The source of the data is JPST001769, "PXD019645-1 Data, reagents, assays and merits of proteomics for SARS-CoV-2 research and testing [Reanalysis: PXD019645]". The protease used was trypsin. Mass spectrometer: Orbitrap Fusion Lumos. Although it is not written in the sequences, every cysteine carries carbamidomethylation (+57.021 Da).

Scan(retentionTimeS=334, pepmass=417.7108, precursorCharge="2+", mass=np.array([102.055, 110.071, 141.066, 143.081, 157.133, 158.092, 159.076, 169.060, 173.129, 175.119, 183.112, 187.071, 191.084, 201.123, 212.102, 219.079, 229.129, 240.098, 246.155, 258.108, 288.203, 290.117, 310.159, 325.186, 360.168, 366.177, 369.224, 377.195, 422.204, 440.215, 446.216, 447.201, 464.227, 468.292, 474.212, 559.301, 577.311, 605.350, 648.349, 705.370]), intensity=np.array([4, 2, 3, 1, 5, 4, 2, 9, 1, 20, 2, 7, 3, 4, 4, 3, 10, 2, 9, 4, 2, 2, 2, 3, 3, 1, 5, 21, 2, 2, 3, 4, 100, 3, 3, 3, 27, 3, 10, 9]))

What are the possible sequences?
EGALSMAR [confident]

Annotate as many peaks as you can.
y1 +R at 175.119, y2 +A at 246.155, y3 +M at 377.195, y4 +S at 464.227, y5 +L at 577.311, y6 +A at 648.349, y7 +G at 705.370, b2 +EG at 187.071, b3 +A at 258.108, y1-17 at 158.092, y2-17 at 229.129, y3-17 at 360.168, y4-18 at 446.216, y4-17 at 447.201, y5-18 at 559.301, b2-18 at 169.060, b3-18 at 240.098, b5-18 at 440.215, a1 at 102.055, a2 at 159.076, internal LS-28 at 173.129, internal LS-18 at 183.112, internal SM-28 at 191.084, internal LS at 201.123, internal SM at 219.079, internal SMA at 290.117

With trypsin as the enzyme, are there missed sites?
No, none.

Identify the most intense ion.
The peak at m/z 464.227 is assigned to y4, which represents the last 4 residues (SMAR), charge 1+.

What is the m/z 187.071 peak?
m/z 187.071: b2, the first 2 residues (EG), charge 1+.